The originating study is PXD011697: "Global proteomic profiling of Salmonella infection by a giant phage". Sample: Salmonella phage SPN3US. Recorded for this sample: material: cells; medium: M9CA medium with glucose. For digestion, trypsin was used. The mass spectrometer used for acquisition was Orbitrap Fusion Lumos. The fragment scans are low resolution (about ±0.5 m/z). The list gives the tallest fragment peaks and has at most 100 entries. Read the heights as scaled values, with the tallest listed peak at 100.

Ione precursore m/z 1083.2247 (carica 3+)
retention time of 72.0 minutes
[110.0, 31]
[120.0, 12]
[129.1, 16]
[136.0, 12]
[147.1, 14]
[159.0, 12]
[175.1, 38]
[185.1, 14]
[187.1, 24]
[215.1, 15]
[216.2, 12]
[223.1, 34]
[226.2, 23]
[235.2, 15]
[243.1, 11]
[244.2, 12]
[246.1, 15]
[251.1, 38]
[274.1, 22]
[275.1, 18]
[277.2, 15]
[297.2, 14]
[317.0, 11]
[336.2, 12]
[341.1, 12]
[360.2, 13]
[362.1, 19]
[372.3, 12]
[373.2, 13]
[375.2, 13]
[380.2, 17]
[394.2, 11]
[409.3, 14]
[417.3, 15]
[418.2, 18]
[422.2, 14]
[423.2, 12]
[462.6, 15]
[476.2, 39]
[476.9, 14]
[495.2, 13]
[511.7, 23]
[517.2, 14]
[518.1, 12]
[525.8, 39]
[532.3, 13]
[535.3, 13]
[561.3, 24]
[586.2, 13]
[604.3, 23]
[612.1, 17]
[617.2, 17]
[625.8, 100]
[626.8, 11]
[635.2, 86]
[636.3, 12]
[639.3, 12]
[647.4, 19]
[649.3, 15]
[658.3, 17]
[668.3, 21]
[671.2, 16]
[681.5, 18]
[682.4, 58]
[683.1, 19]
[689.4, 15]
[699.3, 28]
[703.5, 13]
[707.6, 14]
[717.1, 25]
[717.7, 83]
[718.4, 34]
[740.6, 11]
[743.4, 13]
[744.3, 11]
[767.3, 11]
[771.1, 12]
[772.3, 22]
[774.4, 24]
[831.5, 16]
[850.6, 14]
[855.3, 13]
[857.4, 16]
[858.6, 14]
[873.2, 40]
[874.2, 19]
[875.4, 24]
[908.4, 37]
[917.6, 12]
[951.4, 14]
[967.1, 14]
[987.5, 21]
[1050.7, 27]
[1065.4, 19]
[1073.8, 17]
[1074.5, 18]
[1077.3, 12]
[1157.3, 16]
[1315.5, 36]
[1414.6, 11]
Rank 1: HIEHSLPHVAELALGGTAVGTGLNTHPEYAR
ID confidence: 99%
Alternative assignments: none
Modified residues: none
Calculated monoisotopic mass: 3246.6534 Da
Explained intensity: 51%
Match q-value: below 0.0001
Measured neutral mass: 3246.652 Da
Order taken from the database: H1-I2, L6-H8, A13-L14, T17-A18, G20-G22, N24-T25, P27-E28
Peak labels: 175.1 is y1 | 246.1 is y2 | 409.3 is y3 | 635.2 is y5 | 772.3 is y6 | 987.5 is y8 | 1315.5 is y12 | 1414.6 is y13 | 251.1 is b2 | 380.2 is b3 | 517.2 is b4 | 604.3 is b5 | 951.4 is b8 | 476.2 is b8++ | 1050.7 is b9 | 525.8 is b9++ | 561.3 is b10++ | 625.8 is b11++ | 682.4 is b12++ | 774.4 is b14++ | 831.5 is b16++ | 917.6 is b18++ | 967.1 is b19++ | 1074.5 is b22++ | 362.1 is b3-H2O | 586.2 is b5-H2O | 699.3 is b6-H2O | 908.4 is b18-H2O++ | 223.1 is a2 | 717.7 is b13++ or b6 | 873.2 is y7 or b17-H2O++ | 1077.3 is prec-H2O+++ | 110.0 is imm(H) | 136.0 is imm(Y) | 636.3 is y5 M+1